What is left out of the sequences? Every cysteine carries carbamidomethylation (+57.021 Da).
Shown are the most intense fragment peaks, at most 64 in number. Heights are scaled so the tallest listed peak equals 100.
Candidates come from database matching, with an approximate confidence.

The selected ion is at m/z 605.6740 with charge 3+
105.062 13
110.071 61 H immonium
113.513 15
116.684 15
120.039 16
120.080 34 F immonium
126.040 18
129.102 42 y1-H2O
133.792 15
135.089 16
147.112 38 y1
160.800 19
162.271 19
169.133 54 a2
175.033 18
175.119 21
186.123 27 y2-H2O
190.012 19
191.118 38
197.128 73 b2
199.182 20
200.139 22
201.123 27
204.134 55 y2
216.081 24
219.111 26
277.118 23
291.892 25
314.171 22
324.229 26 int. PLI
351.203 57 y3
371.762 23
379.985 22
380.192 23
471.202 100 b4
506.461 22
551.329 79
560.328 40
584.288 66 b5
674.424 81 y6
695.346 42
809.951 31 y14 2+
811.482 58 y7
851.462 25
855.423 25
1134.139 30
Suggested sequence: [Delta:H(2)C(2)]-LGCNLIVAHHPLIFGK
Chance of being right: 0.85
Not ruled out: none
Precursor error: -1.3 ppm
Matched intensity: 51%
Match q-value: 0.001
Precursor neutral mass: 1814.000 Da
Stretches of unproven order: L1-G2, C3-N4, I6-H9, P11-I13

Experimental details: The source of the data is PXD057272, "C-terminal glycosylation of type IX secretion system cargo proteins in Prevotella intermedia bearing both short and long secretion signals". The biological source of the sample is Prevotella intermedia ATCC 25611 = DSM 20706. Experimental condition: strain: ATCC 25611; medium: brain-heart infusion and tryptic soy broth with hemin, vitamin K and cysteine; time: 24 h growth. Protease: trypsin. The mass spectrometer used for acquisition was Orbitrap Fusion Lumos.